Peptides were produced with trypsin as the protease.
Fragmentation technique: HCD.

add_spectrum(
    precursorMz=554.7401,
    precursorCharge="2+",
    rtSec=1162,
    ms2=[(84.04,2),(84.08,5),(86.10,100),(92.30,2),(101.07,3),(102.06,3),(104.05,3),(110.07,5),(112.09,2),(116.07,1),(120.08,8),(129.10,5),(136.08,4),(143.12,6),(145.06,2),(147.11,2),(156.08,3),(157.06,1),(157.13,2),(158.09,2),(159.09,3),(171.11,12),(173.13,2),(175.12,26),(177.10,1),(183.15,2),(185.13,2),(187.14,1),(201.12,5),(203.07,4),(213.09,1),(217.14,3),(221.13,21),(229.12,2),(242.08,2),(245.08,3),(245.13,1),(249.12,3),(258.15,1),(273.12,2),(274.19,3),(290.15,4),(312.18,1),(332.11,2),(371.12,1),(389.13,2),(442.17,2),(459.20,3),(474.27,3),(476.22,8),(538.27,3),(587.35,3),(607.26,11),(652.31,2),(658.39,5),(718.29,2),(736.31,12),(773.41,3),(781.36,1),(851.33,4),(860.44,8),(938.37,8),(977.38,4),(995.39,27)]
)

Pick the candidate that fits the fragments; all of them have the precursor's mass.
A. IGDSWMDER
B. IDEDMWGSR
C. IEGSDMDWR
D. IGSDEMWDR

D

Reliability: very high
Fragment annotation: 84.04 immonium E-H2O, 86.10 immonium L/I, 102.06 immonium E, 104.05 immonium M, 112.09 immonium R-NH3, 143.12 a2, 145.06 int GS, 158.09 y1-NH3, 159.09 immonium W, 171.11 b2, 175.12 y1, 203.07 int SD, 245.08 int DE, 258.15 b3, 273.12 y2-NH3, 290.15 y2, 332.11 int SDE, 389.13 int GSDE, 459.20 y3-NH3, 476.22 y3, 607.26 y4, 718.29 y5-H2O, 736.31 y5, 851.33 y6, 938.37 y7, 977.38 y8-H2O, 995.39 y8